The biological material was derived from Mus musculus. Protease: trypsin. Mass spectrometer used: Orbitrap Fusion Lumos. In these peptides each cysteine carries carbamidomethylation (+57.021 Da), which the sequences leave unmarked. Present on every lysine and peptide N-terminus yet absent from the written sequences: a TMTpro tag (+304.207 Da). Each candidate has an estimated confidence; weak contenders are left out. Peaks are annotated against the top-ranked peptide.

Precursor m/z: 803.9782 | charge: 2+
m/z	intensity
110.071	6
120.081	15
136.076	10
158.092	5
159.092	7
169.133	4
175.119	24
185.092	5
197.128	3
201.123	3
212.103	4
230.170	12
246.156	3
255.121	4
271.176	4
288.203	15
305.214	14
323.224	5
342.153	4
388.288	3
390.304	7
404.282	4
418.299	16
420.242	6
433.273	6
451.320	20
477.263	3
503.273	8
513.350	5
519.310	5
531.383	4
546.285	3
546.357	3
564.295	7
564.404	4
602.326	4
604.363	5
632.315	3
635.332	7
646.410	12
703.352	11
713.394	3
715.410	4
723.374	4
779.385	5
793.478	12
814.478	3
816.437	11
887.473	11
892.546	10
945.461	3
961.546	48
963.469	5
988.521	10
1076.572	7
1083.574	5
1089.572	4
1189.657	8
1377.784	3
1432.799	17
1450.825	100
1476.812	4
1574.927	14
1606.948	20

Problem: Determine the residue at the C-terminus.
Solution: R = arginine.

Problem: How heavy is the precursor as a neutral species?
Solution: Multiplying (m/z − 1.00728) by 2 gives a neutral mass of 1605.942 Da.

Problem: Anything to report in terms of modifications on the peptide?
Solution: Modifications to report: none.

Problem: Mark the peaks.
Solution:
y1 +R: 175.119
y2 +I: 288.203
y5 +GQE: 602.326
y6 +L: 715.410
y7 +V: 814.478
y8 +F: 961.546
y9 +D: 1076.572
y10 +L: 1189.657
b1 +L: 418.299
b2 +L: 531.383
b3 +D: 646.410
b4 +F: 793.478
b5 +V: 892.546
y1-NH3: 158.092
y2-NH3: 271.176
a1: 390.304
precursor: 1606.948
Imm-F: 120.081
tag ion: 305.214

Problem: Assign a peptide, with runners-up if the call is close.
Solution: LLDFVLGQEIR (firm)